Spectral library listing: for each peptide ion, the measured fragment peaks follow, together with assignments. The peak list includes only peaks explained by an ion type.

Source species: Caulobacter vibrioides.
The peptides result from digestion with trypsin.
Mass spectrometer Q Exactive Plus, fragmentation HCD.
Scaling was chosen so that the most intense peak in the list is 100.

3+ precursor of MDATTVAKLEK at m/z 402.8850
84.045/20 immonium E-H2O, 84.081/21 immonium K-NH3, 86.097/38 immonium L/I, 102.055/7 immonium E, 104.053/100 immonium M, 129.102/31 y(1)-H2O, 130.086/16 y(1)-NH3, 145.097/5 int AT-CO, 147.113/20 y(1), 159.076/27 int DA-CO,
173.092/5 int AT, 173.128/6 int TV-CO, 175.107/5 int TT-CO, 185.092/5 int TT-H2O, 187.071/20 int DA, 200.139/10 int AK, 201.123/4 int TV, 203.103/6 int TT, 219.080/8 a(2), 247.074/8 b(2),
258.146/7 y(2)-H2O, 270.109/7 int DAT-H2O, 276.155/8 y(2), 288.118/4 int DAT, 389.238/9 y(3), 394.748/6 y(7)(2+), 445.271/9 y(8)(2+), 480.788/4 y(9)(2+), 517.334/9 y(4), 588.371/24 y(5),
687.441/15 y(6), 788.487/14 y(7), 889.539/7 y(8)
P(correct): 99%

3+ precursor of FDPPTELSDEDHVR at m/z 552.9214
120.081/100 immonium F, 175.119/17 y(1), 235.108/46 a(2), 263.103/15 b(2), 263.639/11 y(4)(2+), 274.188/13 y(2), 411.246/44 y(3), 433.207/22 y(11)(3+), 465.557/17 y(12)(3+), 477.220/18 y(8)-NH3(2+),
649.307/19 y(11)(2+), 697.827/48 y(12)(2+), 857.374/40 y(7)
P(correct): 99%

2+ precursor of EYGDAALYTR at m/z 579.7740
84.045/9 immonium E-H2O, 86.097/54 immonium L/I, 102.055/25 a(1), 112.087/10 immonium R-NH3, 136.076/58 immonium Y, 157.108/6 y(1)-H2O, 158.092/19 y(1)-NH3, 175.119/100 y(1), 185.129/6 int AL, 244.091/9 int GDA,
259.140/6 y(2)-NH3, 265.118/89 a(2), 275.102/41 b(2)-H2O, 276.166/24 y(2), 332.125/7 b(3)-H2O, 439.230/41 y(3), 447.150/37 b(4)-H2O, 552.313/46 y(4), 623.353/42 y(5), 694.383/47 y(6),
809.417/17 y(7), 866.433/67 y(8)
P(correct): 99%